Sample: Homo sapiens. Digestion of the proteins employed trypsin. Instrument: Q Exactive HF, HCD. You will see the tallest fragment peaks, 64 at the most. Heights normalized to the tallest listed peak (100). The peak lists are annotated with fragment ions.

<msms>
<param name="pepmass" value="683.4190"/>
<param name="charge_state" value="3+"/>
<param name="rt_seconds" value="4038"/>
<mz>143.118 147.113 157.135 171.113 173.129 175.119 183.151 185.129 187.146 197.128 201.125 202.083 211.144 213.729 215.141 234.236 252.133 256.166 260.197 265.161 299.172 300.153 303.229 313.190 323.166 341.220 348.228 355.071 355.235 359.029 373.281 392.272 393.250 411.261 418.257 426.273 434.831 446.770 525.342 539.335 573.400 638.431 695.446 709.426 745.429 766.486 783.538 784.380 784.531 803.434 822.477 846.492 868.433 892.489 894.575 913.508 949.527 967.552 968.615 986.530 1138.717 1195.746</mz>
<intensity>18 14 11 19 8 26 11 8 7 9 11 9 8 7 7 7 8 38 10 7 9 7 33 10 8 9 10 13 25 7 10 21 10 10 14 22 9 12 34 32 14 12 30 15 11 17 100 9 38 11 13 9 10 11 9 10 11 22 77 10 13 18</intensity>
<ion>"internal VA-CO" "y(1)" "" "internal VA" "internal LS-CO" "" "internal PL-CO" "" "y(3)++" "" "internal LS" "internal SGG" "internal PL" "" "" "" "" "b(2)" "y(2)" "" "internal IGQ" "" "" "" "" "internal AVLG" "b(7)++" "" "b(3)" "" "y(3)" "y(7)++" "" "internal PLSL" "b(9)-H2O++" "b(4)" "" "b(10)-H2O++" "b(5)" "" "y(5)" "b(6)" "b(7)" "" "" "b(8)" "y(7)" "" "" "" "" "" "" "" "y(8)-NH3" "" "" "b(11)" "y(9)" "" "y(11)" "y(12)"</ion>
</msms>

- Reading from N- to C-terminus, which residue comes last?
  K = lysine.

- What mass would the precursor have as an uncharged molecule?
  From (m/z − 1.00728) × 3 we get 2047.235 Da.

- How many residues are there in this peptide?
  21 residues in total.

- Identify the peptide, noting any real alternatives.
  AK[Propionyl]VAVLGASGGIGQPLSLLLK
Posterior probability: 90%

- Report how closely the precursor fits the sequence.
  By calculation the m/z is 683.4208, which means an error of -2.6 ppm.

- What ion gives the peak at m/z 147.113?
  m/z 147.113 is y(1): the last residue (K), charge 1+.